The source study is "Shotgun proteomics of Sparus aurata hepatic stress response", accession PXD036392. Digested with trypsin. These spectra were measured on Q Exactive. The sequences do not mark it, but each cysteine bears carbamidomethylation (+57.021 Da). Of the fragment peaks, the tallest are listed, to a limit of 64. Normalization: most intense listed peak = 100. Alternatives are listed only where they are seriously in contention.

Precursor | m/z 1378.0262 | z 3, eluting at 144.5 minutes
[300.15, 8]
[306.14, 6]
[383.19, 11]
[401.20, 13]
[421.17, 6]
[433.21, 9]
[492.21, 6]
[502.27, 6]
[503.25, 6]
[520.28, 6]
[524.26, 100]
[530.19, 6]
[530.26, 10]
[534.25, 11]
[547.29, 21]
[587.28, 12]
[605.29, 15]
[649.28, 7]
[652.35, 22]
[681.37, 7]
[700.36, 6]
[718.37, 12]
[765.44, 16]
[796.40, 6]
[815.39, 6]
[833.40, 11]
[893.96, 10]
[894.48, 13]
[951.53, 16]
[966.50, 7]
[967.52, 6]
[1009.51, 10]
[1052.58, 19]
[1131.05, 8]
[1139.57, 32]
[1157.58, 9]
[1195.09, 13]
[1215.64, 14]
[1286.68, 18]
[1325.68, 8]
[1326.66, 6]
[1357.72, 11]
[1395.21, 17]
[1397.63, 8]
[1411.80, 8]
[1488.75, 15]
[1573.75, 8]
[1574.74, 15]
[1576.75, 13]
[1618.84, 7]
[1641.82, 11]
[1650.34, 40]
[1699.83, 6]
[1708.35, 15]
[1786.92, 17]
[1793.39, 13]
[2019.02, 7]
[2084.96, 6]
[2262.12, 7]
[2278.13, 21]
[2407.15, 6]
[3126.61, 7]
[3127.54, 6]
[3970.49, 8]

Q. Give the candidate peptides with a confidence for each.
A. ALDTFGLDPNLWGINVQPYSGSPANFAAYTSVLKPHDR 0.99

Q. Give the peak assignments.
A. 300.15 b3; 306.14 internal-TFG; 383.19 b4-H2O; 401.20 b4; 421.17 internal-DTFG; 433.21 internal-FGLD; 492.21 internal-PYSGS; 524.26 y4; 530.26 b5-H2O; 587.28 b6-H2O; 605.29 b6; 652.35 y5; 681.37 internal-PNLWGI; 700.36 b7-H2O; 718.37 b7; 765.44 y6; 815.39 b8-H2O; 833.40 b8; 893.96 y16^2; 951.53 y8; 1009.51 y19^2; 1052.58 y9; 1131.05 y21-NH3^2; 1139.57 y21^2; 1157.58 b11; 1195.09 y22-NH3^2; 1215.64 y10; 1286.68 y11; 1357.72 y12; 1395.21 y26^2; 1618.84 y14; 1641.82 y30-NH3^2; 1650.34 y30^2; 1786.92 y16; 2278.13 y21

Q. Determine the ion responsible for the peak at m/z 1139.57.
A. m/z 1139.57 is due to y21^2, that is, the last 21 residues (PYSGSPANFAAYTSVLKPHDR), charge 2+.

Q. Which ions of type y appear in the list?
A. y4, y5, y6, y8, y9, y10, y11, y12, y14, y16, y19, y21, y26 and y30.